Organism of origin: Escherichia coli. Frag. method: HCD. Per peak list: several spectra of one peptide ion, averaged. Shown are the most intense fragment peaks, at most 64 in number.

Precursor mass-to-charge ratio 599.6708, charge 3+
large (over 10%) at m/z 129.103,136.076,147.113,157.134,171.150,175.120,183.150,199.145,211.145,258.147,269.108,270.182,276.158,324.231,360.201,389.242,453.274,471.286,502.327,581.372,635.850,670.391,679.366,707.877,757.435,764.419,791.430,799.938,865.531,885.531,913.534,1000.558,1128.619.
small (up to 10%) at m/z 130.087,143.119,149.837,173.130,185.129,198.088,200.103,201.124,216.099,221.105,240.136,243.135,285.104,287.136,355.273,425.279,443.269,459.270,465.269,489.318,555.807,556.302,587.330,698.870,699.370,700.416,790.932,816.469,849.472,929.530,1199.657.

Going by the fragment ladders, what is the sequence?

The precursor m/z of 599.6708 at charge 3+ translates to a neutral mass of 1795.991 Da.

Start at 19.018 (water plus a proton) and follow the y series from the C-terminus:
y1 175.120: +156.102 = R
y3 360.201: +185.081 = tentatively A + N, or G + Q, order unknown
y4 459.270: +99.069 = V
y5 587.330: +128.060 = Q
y6 700.416: +113.086 = L/I
y7 757.435: +57.019 = G
y8 885.531: +128.096 = K
y9 1000.558: +115.027 = D
y10 1128.619: +128.061 = Q
y11 1199.657: +71.038 = A
Difference between MH+ and the last y ion: 597.34 = a gap, left open

Reading the b ions from the N-terminus, with a proton (1.007) as the start:
b2 199.145: +198.138 = tentatively V + V
b3 270.182: +71.037 = A

b 270.182 plus y 1199.657 differs from the neutral mass plus two protons by 328.17 = a gap, left open

These singly charged ions give only part of the sequence: [198.138 Da]A[328.17 Da]AQDKGLQV[185.081 Da]R. Each L may be isoleucine.

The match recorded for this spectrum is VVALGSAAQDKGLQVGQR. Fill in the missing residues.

Gap 198.138 -> VV (198.137)
Gap 328.17 -> LGSA (328.175)
Gap 185.081 -> GQ (185.080)
Peptide mass: 1795.990 Da (calculated).

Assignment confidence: 99%
Peak labels:
| m/z | ion |
|---|---|
| 157.13 | internal AL-CO |
| 171.15 | a2 |
| 175.12 | y1 |
| 185.13 | internal AL |
| 198.09 | internal GSA-H2O |
| 199.15 | b2 |
| 200.10 | internal AQ |
| 216.10 | internal GSA |
| 240.14 | internal LGS-H2O |
| 258.15 | internal LGS |
| 270.18 | b3 |
| 287.14 | internal GSAA |
| 360.20 | y3 |
| 443.27 | y8++ |
| 459.27 | y4 |
| 555.81 | y10-H2O++ |
| 556.30 | y10-NH3++ |
| 587.33 | y5 |
| 635.85 | y12++ |
| 679.37 | y13++ |
| 698.87 | y14-H2O++ |
| 699.37 | y14-NH3++ |
| 700.42 | y6 |
| 707.88 | y14++ |
| 757.44 | y7 |
| 764.42 | y15++ |
| 790.93 | y16-H2O++ |
| 791.43 | y16-NH3++ |
| 799.94 | y16++ |
| 849.47 | y17++ |
| 885.53 | y8 |
| 1000.56 | y9 |
| 1128.62 | y10 |
| 1199.66 | y11 |